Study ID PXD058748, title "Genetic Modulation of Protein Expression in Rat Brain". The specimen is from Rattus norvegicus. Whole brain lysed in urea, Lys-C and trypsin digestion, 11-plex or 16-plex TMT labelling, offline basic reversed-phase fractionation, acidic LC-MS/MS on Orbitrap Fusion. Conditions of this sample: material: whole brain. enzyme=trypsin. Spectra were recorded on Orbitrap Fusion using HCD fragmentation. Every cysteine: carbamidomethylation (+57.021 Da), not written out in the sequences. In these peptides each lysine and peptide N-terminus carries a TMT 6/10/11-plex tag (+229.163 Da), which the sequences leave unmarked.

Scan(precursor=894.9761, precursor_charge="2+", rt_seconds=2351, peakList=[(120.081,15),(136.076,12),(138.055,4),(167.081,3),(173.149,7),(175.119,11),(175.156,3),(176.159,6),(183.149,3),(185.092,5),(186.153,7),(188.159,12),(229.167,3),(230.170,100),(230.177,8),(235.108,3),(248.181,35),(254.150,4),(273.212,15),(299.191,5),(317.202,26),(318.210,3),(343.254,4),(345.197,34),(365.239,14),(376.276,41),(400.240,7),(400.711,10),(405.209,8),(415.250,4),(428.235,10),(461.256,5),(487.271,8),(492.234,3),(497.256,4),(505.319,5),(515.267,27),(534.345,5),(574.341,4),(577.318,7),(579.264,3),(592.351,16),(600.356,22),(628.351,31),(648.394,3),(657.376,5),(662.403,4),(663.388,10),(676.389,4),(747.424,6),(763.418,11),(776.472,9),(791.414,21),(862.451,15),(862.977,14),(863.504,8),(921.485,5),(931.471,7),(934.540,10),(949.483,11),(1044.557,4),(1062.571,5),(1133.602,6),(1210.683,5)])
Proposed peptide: DM(+15.99)SLYASLASEK, probability 0.99
Modified residues: oxidation on M2
Calculated mass: 1787.9381 Da
Error: -0.3 ppm
Explained intensity: 59%
Bond coverage: 10 of 11
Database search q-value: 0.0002
Organism: Rattus norvegicus
Residues the ladder does not order: L4-Y5
Ions assigned:
- tag ion, 230.170
- y1, 376.276
- b1, 345.197
- b4-CH4SO, 628.351
- b3-CH4SO, 515.267
- a1, 317.202
- b5-CH4SO, 791.414
- y3, 592.351
- b6-CH4SO, 862.451
- precursor-CH4SO^2, 862.977
- Y immonium, 136.076
- b7-CH4SO, 949.483
- b2-CH4SO, 428.235
- y7, 934.540
- y4, 663.388
- y5, 776.472
- y6, 863.504
- b9-CH4SO, 1133.602
- y2, 505.319
- b8-CH4SO, 1062.571
- y9, 1210.683
- y3-H2O, 574.341
- b2, 492.234
- b3, 579.264